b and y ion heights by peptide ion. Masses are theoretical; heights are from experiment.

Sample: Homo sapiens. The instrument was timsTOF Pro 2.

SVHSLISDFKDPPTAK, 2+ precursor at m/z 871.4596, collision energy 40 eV
{218.150, 100}(y2) {411.199, 82}(b4) {416.250, 53}(y4) {513.303, 64}(y5) {524.283, 37}(b5)
{628.330, 89}(y6) {637.367, 83}(b6) {724.399, 70}(b7) {756.425, 56}(y7) {839.426, 97}(b8)
{903.493, 49}(y8) {1018.520, 18}(y9) {1105.552, 30}(y10) {1114.589, 16}(b10) {1218.636, 21}(y11)
{1229.616, 95}(b11) {1331.721, 37}(y12) {1418.753, 85}(y13)

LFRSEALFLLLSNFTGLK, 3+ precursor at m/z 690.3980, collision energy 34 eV
{261.160, 14}(b2) {352.690, 23}(b6^2) {383.708, 26}(y7^2) {409.232, 18}(b7^2) {418.266, 21}(y4)
{440.250, 20}(y8^2) {482.766, 41}(b8^2) {496.792, 17}(y9^2) {504.293, 11}(b4) {539.308, 23}(b9^2)
{565.334, 15}(y5) {595.850, 25}(b10^2) {633.336, 22}(b5) {652.392, 19}(b11^2) {679.377, 43}(y6)
{695.908, 17}(b12^2) {704.373, 16}(b6) {766.409, 100}(y7) {817.457, 44}(b7) {826.464, 18}(b14^2)
{879.493, 70}(y8) {964.525, 50}(b8) {992.578, 25}(y9) {1077.609, 46}(b9) {1105.662, 13}(y10)
{1190.693, 29}(b10)

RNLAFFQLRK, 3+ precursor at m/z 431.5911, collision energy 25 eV
{346.216, 69}(y5^2) {384.235, 61}(b3) {416.298, 61}(y3) {455.269, 60}(y7^2) {455.272, 79}(b4)
{544.357, 60}(y4) {602.341, 100}(b5) {691.425, 45}(y5) {749.409, 39}(b6) {838.493, 42}(y6)
{877.468, 51}(b7) {909.531, 14}(y7)